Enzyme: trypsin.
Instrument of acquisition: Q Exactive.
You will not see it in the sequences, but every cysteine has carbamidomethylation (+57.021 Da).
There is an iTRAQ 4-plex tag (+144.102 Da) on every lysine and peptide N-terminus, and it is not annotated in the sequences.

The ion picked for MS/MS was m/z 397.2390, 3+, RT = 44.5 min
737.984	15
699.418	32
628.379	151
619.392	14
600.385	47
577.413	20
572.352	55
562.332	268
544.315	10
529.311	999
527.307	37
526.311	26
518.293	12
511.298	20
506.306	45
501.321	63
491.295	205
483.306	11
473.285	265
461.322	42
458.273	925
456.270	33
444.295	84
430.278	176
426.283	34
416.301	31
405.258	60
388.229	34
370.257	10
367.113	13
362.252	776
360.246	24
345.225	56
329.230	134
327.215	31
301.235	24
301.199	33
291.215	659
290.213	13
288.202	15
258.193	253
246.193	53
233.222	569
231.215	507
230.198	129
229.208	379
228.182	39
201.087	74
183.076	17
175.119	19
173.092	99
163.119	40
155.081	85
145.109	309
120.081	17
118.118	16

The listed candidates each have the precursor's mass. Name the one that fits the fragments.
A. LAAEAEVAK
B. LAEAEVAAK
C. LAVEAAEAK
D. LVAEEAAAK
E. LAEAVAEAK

E fits best. Matched b and y ion counts: 6 for A, 6 for B, 8 for C, 3 for D and 10 for E.

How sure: 99%
Peak labels: whole tag 145.109; internal AE-CO 173.092; internal AE-H2O 183.076; internal AE 201.087; a1 230.198; b1 258.193; y1 291.215; a2 301.235; b2 329.230; y2-NH3 345.225; y2 362.252; a3 430.278; b3 458.273; y3-H2O 473.285; y3 491.295; b4-H2O 511.298; b4 529.311; y4 562.332; a5 600.385; b5 628.379; b6 699.418